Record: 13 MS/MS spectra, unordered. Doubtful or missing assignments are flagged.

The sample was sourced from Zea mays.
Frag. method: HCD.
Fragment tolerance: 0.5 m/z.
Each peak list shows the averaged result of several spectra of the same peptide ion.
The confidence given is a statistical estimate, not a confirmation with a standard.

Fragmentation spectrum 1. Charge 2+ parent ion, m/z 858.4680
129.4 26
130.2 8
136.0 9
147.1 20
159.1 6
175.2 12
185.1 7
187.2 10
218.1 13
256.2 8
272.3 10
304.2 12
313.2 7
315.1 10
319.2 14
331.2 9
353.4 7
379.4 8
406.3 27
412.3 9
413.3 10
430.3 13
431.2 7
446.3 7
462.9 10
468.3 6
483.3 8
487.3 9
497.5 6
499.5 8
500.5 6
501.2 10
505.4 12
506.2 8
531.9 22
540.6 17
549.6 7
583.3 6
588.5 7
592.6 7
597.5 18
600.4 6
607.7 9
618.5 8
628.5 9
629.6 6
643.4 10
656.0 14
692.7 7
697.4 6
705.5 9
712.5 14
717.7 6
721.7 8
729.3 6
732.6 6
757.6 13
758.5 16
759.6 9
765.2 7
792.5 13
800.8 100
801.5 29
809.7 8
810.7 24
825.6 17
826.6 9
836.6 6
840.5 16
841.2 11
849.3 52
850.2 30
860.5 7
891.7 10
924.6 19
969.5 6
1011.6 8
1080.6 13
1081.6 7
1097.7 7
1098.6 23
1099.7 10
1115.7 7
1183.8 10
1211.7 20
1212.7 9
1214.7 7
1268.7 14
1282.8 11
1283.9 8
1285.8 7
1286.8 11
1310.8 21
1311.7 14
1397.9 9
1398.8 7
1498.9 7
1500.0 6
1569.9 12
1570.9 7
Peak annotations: 147.1 = y1, 218.1 = y2, 256.2 = b3-H2O, 319.2 = y3, 406.3 = y4, 412.3 = b4-H2O, 413.3 = b4-NH3, 430.3 = b4, 446.3 = y9++, 462.9 = b9++, 487.3 = b5, 505.4 = y5, 600.4 = y6-H2O, 618.5 = y6, 656.0 = b13++, 705.5 = y7, 712.5 = b7, 792.5 = y8, 800.8 = y16++, 825.6 = b8, 826.6 = b8 isotope, 849.3 = precursor-H2O++, 891.7 = y9, 924.6 = b9, 1011.6 = b10, 1080.6 = b11-H2O, 1098.6 = b11, 1099.7 = b11 isotope, 1115.7 = y11-NH3, 1211.7 = b12, 1212.7 = b12 isotope, 1282.8 = a13, 1286.8 = y13, 1310.8 = b13, 1311.7 = b13 isotope, 1397.9 = b14, 1398.8 = b14 isotope, 1498.9 = b15, 1569.9 = b16, 1570.9 = b16 isotope
Possible peptides:
1. DTGRGPQIVSSIVSTAK (prob. 99%)

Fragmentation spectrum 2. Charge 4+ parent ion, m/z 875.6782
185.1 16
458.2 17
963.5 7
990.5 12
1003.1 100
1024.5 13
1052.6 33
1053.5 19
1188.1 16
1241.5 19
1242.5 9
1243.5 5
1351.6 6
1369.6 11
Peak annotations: 185.1 = b2, 458.2 = b5, 1003.1 = y17++, 1024.5 = y8, 1052.6 = y18++, 1351.6 = y11-H2O, 1369.6 = y11 or b26++
Possible peptides:
1. ALMAAHSPPLHGLVVPSEDAHQ[Deamidated]SEYVSEQDKR (prob. 40%)
2. ALMAAHSPPLHGLVVPSEDAHQSEYVSEQ[Deamidated]DKR (prob. 20%)
3. none of these (prob. 40%)

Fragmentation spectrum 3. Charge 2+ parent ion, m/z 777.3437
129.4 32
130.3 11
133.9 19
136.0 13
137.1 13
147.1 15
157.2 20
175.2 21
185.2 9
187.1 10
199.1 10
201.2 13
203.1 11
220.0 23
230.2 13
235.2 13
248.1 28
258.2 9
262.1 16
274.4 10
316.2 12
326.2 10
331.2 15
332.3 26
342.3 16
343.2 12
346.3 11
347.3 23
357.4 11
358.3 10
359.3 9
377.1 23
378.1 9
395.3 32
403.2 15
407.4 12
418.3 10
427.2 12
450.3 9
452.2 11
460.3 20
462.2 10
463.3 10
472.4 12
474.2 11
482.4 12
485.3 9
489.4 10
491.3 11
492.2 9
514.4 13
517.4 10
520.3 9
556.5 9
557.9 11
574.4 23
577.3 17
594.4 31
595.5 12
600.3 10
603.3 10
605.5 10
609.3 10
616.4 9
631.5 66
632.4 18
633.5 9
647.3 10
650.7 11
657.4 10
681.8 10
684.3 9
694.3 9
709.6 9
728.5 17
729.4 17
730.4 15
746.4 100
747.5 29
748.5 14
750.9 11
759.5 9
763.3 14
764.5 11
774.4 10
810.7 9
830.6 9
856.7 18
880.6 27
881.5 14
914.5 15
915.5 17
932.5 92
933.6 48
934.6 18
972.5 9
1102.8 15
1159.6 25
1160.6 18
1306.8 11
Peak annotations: 147.1 = y1, 230.2 = b2-H2O, 248.1 = b2, 258.2 = y2-NH3, 316.2 = y8++, 332.3 = y3, 377.1 = b3-H2O, 395.3 = b3, 403.2 = y4, 452.2 = b4, 460.3 = y5, 491.3 = b5-H2O, 517.4 = y6, 574.4 = y7, 594.4 = a6, 631.5 = y8, 632.4 = y8 isotope, 746.4 = y9, 747.5 = y9 isotope, 915.5 = y10-NH3, 932.5 = y10, 933.6 = y10 isotope, 1102.8 = y12, 1159.6 = y13, 1160.6 = y13 isotope, 1306.8 = y14
Possible peptides:
1. C[Carbamidomethyl]SFGGIWN[Deamidated]GGGGAGQK (prob. 99%)

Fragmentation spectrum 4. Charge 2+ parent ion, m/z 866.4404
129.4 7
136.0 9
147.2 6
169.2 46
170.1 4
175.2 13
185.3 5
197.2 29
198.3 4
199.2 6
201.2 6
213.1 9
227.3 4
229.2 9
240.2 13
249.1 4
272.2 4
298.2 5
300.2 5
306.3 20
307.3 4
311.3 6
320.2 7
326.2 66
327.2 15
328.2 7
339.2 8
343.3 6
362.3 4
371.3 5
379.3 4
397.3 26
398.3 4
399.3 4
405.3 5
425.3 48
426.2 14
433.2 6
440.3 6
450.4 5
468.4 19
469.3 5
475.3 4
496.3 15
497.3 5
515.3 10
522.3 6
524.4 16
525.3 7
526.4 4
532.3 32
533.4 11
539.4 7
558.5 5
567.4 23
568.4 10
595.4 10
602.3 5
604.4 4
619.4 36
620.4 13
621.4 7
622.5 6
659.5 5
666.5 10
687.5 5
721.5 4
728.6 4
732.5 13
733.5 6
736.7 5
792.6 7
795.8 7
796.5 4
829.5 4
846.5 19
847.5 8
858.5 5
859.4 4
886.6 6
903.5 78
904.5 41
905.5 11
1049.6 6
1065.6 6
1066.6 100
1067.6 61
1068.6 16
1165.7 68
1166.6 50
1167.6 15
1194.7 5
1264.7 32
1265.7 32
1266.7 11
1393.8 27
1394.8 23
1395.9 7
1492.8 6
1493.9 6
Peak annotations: 175.2 = y1, 240.2 = b3, 306.3 = y2, 311.3 = a4, 339.2 = b4, 440.3 = a5, 450.4 = b5-H2O, 468.4 = b5, 469.3 = b5 isotope, 515.3 = y4-NH3, 532.3 = y4, 533.4 = y4 isotope, 539.4 = a6, 567.4 = b6, 568.4 = b6 isotope, 602.3 = y5-NH3, 619.4 = y5, 620.4 = y5 isotope, 666.5 = b7, 732.5 = y6, 733.5 = y6 isotope, 846.5 = y7, 847.5 = y7 isotope, 886.6 = b9, 903.5 = y8, 904.5 = y8 isotope, 1049.6 = y9-NH3, 1066.6 = y9, 1067.6 = y9 isotope, 1165.7 = y10, 1166.6 = y10 isotope, 1264.7 = y11, 1393.8 = y12, 1394.8 = y12 isotope, 1492.8 = y13, 1493.9 = y13 isotope
Possible peptides:
1. AAPVEVVYGNISPEMR (prob. 99%)

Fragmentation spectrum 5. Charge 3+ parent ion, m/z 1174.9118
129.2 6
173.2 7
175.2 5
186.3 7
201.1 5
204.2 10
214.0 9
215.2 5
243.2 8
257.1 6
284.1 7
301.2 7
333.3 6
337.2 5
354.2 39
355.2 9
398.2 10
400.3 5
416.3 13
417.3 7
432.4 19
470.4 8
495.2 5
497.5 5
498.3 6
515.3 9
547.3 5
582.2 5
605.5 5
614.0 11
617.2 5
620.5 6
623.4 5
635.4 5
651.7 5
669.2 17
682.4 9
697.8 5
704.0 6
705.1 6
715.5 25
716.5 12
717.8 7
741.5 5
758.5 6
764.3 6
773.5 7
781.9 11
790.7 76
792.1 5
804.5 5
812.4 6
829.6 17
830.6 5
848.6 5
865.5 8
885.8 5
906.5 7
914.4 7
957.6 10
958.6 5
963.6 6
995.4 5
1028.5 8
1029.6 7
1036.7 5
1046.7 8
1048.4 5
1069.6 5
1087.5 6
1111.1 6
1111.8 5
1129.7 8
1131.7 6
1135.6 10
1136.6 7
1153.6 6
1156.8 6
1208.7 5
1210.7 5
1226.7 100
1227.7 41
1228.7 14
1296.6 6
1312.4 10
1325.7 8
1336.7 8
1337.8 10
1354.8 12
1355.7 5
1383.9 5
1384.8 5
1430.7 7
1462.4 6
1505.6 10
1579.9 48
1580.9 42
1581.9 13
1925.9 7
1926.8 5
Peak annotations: 284.1 = b3-H2O, 333.3 = y3, 416.3 = b4, 432.4 = y4, 515.3 = b5, 614.0 = y12++, 715.5 = y7, 716.5 = y7 isotope, 741.5 = b8-NH3, 758.5 = b8, 790.7 = y15++, 829.6 = y8, 830.6 = y8 isotope, 957.6 = y9, 958.6 = y9 isotope, 1028.5 = y10, 1111.8 = y11-H2O, 1129.7 = y11, 1208.7 = y12-H2O, 1226.7 = y12, 1227.7 = y12 isotope, 1337.8 = y13-NH3, 1354.8 = y13, 1355.7 = y13 isotope, 1579.9 = y15, 1580.9 = y15 isotope
Possible peptides:
1. DSVNVSGVYTAQHATLNSVPQQPTAQNPADVTGR (prob. 90%)

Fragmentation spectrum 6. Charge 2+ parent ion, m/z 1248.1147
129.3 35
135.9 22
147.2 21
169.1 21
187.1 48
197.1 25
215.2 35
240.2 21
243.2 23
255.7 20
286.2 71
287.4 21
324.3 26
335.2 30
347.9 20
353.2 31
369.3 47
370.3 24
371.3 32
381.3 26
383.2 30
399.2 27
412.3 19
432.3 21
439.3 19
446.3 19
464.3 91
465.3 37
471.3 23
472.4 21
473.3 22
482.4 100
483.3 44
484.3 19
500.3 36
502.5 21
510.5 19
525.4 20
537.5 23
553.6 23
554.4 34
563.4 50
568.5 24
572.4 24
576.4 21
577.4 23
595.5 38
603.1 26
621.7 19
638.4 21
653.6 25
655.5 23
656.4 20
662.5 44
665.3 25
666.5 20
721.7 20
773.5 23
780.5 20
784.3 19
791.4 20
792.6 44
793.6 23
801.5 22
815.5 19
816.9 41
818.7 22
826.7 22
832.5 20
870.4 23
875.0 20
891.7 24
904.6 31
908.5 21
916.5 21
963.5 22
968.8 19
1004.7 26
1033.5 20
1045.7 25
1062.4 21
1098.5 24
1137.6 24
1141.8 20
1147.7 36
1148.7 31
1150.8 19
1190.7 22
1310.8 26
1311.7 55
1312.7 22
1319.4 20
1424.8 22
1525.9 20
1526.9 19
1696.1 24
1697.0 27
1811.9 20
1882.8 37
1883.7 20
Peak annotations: 147.2 = y1, 169.1 = b2-H2O, 187.1 = b2, 286.2 = b3, 335.2 = y3, 371.3 = a4, 381.3 = b4-H2O, 399.2 = b4, 464.3 = y4, 465.3 = y4 isotope, 482.4 = b5-H2O, 483.3 = b5-H2O isotope, 500.3 = b5, 563.4 = y5, 595.5 = b6-H2O, 662.5 = y6, 791.4 = y7, 904.6 = y8, 1033.5 = y9, 1311.7 = y11, 1312.7 = y11 isotope, 1424.8 = y12, 1525.9 = y13, 1526.9 = y13 isotope, 1811.9 = y16, 1882.8 = y17, 1883.7 = y17 isotope
Possible peptides:
1. EGVITIADGNTLYN[Deamidated]ELEVVEGMK (prob. 95%)
2. EGVITIADGN[Deamidated]TLYNELEVVEGMK (prob. 5%)

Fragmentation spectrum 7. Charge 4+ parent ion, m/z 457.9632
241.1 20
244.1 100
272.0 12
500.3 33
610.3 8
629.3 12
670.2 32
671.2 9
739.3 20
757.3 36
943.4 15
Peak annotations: 610.3 = y5-H2O, 670.2 = b6, 671.2 = b6 isotope, 739.3 = b7-H2O or y6-H2O, 757.3 = y6 or b7, 943.4 = y8 or b9
Possible peptides:
1. ADRDPDSEGEEEPVKR (prob. 60%)
2. none of these (prob. 40%)

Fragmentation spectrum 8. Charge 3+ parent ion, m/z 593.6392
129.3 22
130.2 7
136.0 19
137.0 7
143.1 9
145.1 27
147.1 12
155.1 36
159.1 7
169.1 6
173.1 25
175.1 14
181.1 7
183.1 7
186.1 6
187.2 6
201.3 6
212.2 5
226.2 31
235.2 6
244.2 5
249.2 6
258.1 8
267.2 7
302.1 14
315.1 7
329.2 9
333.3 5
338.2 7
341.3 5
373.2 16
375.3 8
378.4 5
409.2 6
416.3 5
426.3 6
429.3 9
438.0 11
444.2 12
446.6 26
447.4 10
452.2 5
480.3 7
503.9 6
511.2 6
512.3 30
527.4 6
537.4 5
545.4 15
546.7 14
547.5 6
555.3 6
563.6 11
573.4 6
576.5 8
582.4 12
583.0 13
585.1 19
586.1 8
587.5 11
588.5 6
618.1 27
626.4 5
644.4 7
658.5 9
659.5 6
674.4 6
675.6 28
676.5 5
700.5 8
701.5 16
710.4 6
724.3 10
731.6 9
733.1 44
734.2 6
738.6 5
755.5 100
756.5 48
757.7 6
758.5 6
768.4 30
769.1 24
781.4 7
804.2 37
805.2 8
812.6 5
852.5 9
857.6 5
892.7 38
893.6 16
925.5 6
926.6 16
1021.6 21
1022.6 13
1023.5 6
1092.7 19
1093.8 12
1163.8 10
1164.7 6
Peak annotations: 145.1 = a2, 155.1 = b2-H2O, 173.1 = b2, 175.1 = y1, 226.2 = b3-H2O, 244.2 = b3, 315.1 = b4, 375.3 = y3, 378.4 = y7++, 429.3 = y4-NH3, 444.2 = b10++, 512.3 = b11++ or y15+++, 545.4 = y5, 582.4 = y11++, 618.1 = y12++ or b13++, 658.5 = y6, 675.6 = y13++, 733.1 = y14++, 738.6 = y7-NH3, 755.5 = y7, 756.5 = y7 isotope, 758.5 = b9, 768.4 = y15++, 804.2 = y16++, 892.7 = y8, 893.6 = y8 isotope, 1021.6 = y9, 1022.6 = y9 isotope, 1092.7 = y10, 1093.8 = y10 isotope, 1163.8 = y11, 1164.7 = y11 isotope
Possible peptides:
1. ATAADDAAAEHPLVASLR (prob. 99%)

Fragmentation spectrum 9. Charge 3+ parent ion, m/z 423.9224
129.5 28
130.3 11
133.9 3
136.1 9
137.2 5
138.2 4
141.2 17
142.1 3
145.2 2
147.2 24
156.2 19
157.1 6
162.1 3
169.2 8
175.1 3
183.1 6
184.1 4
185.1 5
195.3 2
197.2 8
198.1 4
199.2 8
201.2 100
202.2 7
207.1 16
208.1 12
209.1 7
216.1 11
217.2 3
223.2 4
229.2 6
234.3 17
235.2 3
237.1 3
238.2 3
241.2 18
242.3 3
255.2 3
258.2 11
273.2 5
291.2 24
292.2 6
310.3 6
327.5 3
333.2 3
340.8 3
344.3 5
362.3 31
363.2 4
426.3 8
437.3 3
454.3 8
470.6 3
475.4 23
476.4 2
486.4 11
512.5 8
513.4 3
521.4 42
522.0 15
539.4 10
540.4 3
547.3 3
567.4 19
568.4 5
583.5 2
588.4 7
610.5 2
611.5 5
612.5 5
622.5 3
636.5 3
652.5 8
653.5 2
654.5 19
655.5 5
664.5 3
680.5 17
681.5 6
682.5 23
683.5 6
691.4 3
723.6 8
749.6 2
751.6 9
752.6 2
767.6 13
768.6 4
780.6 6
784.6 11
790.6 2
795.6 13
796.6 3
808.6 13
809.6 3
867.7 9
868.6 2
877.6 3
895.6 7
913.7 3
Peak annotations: 147.2 = y1, 201.2 = a2, 216.1 = y2-H2O, 229.2 = b2, 234.3 = y2, 273.2 = y3-H2O, 291.2 = y3, 362.3 = y4, 363.2 = y4 isotope, 475.4 = y5, 476.4 = y5 isotope, 486.4 = b4, 521.4 = y10++, 583.5 = b5, 588.4 = y6, 682.5 = b6, 683.5 = b6 isotope, 767.6 = y8-NH3 or a7, 784.6 = y8, 795.6 = b7, 796.6 = b7 isotope
Possible peptides:
1. DITRPVILAGSK (prob. 99%)

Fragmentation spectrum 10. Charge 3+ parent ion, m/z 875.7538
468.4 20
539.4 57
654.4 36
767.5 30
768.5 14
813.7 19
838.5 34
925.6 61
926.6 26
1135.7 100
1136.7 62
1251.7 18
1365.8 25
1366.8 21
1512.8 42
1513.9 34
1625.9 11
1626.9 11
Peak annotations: 468.4 = y4, 539.4 = y5, 654.4 = y6, 767.5 = y7, 768.5 = y7 isotope, 813.7 = y15++, 838.5 = y8, 925.6 = y9, 926.6 = y9 isotope, 1135.7 = y11, 1136.7 = y11 isotope, 1365.8 = y13, 1366.8 = y13 isotope, 1512.8 = y14, 1513.9 = y14 isotope, 1625.9 = y15, 1626.9 = y15 isotope
Possible peptides:
1. AVYSDSDVYIFDDPLSALDAHVGR (prob. 90%)

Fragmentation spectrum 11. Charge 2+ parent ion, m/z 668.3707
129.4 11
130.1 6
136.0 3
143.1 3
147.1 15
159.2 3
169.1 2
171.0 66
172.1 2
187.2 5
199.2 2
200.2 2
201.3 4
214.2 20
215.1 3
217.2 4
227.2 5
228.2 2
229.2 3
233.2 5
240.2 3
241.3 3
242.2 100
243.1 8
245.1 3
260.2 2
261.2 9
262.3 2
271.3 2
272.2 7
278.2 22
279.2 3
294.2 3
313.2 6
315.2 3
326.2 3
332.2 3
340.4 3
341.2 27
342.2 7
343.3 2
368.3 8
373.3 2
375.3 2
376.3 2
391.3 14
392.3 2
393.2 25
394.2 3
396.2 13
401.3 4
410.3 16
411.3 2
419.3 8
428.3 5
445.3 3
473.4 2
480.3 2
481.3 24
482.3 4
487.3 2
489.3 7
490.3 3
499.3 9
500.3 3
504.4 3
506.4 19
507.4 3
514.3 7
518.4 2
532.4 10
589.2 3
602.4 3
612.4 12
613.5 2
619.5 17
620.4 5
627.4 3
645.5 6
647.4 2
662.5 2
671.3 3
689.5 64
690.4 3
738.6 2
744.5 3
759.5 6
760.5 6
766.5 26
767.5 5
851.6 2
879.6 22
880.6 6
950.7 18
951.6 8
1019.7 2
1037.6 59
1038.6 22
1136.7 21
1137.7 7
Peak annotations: 130.1 = y1-NH3, 147.1 = y1, 200.2 = b3, 260.2 = y2-H2O, 261.2 = y2-NH3, 271.3 = a4, 278.2 = y2, 368.3 = b5-H2O, 393.2 = y3, 394.2 = y3 isotope, 489.3 = y4-NH3, 490.3 = y4-NH3 isotope, 506.4 = y4, 507.4 = y4 isotope, 602.4 = y5-NH3, 619.5 = y5, 620.4 = y5 isotope, 689.5 = a8, 766.5 = y6, 767.5 = y6 isotope, 879.6 = y7, 880.6 = y7 isotope, 950.7 = y8, 951.6 = y8 isotope, 1019.7 = y9-H2O, 1037.6 = y9, 1038.6 = y9 isotope, 1136.7 = y10, 1137.7 = y10 isotope
Possible peptides:
1. AGAVSALFLLDMK (prob. 99%)

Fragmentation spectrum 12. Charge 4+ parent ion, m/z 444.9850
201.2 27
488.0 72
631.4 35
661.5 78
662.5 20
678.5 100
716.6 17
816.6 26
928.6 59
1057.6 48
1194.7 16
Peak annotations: 201.2 = b2-H2O, 488.0 = y12+++, 661.5 = y5-NH3, 662.5 = y5-NH3 isotope, 678.5 = y5, 928.6 = y7, 1057.6 = y8, 1194.7 = y9
Possible peptides:
1. AFPPGIHEIHQFLDR (prob. 90%)

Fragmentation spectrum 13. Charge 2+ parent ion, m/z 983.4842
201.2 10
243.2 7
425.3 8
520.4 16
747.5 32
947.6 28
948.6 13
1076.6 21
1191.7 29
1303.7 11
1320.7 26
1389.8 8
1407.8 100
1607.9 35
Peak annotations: 243.2 = b3-NH3, 747.5 = y7, 947.6 = y9, 948.6 = y9 isotope, 1076.6 = y10, 1191.7 = y11, 1303.7 = y12-NH3, 1320.7 = y12, 1389.8 = y13-H2O, 1407.8 = y13, 1607.9 = y15
Possible peptides:
1. ASTVSISEDESILDSIGSR (prob. 90%)